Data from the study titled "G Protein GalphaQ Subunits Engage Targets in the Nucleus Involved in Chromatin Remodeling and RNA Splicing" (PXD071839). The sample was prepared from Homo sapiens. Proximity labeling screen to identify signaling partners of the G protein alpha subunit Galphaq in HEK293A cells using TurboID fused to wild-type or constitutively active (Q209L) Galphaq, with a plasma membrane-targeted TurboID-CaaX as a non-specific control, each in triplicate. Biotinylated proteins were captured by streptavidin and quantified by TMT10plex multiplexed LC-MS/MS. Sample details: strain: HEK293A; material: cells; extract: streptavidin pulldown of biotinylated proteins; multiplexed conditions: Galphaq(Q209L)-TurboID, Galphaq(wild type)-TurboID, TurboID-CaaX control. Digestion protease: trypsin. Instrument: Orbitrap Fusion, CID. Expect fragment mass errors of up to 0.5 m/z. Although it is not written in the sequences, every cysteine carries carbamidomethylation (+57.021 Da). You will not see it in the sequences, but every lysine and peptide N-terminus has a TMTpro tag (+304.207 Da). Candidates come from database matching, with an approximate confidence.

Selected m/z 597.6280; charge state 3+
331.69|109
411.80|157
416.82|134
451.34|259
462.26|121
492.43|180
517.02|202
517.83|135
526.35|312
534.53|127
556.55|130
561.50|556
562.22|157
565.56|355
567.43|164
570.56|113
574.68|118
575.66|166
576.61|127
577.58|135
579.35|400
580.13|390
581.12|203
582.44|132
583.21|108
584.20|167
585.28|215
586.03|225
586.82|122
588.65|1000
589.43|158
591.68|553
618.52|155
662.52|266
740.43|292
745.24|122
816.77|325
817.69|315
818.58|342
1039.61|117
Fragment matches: {"y1": 451.34, "y3": 740.43, "y6^2+": 565.56, "b3^2+": 331.69, "b4^2+": 411.80, "b5^2+": 462.26, "b6^2+": 526.35, "prec-18^3+": 591.68}
Call: GYHCTQCEK, 99%
PTMs: only the fixed ones | Monoisotopic mass: 1789.8737 Da | Error: -6.4 ppm | Matched intensity: 23% | Bonds covered: 5 of 8 | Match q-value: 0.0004 | Neutral mass: 1789.862 Da